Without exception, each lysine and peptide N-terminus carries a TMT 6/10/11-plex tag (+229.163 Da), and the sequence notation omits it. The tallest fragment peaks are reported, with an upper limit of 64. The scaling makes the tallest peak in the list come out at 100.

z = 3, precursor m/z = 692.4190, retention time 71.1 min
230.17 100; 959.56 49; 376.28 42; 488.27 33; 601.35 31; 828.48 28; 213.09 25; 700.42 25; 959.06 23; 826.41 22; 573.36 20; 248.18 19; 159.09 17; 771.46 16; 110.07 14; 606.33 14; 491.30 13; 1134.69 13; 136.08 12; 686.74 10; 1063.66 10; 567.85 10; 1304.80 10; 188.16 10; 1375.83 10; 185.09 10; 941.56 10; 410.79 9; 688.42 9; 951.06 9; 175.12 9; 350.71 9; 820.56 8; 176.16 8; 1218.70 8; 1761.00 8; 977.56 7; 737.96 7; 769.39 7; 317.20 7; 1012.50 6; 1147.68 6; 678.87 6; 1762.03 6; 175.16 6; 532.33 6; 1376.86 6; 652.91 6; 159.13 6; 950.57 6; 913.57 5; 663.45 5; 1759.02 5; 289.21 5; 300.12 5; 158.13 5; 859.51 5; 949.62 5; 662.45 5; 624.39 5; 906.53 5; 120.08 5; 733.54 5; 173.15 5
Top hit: SGNIVAGIANESKK (confidence 99%)
Modified residues: only the fixed ones
Error: -0.2 ppm
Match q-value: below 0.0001
Protein: GMP synthase [glutamine-hydrolyzing] (GMPS, P49915)
Protein positions: 170-183
Species: Homo sapiens
Peak labels: intact tag 230.17 | a1 289.21 | b1 317.20 | y1 376.28 | y3^2 410.79 | b3 488.27 | y5^2 532.33 | y6^2 567.85 | a4 573.36 | b4 601.35 | y7^2 624.39 | y8^2 652.91 | prec-NH3^3 686.74 | y9^2 688.42 | b5 700.42 | y2 733.54 | y10^2 737.96 | b6 771.46 | y3 820.56 | b7 828.48 | b8 941.56 | y4 949.62 | y5 1063.66 | y6 1134.69 | y8 1304.80 | y9 1375.83

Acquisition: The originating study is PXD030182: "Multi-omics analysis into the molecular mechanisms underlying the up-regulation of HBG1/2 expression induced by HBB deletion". This one is from Homo sapiens. FASP trypsin digestion, 6-plex TMT labelling, HPLC peptide fractionation, TiO2 phosphopeptide enrichment; nano-LC (EASY-nLC 1000) C18 gradient with formic acid/acetonitrile, Orbitrap Exploris 480, DDA top-15 HCD. The sample: strain: HUDEP2; material: cells; mixed conditions: wild type and HBB knockout. The peptides come from proteins digested with trypsin. Fragmentation was done with HCD.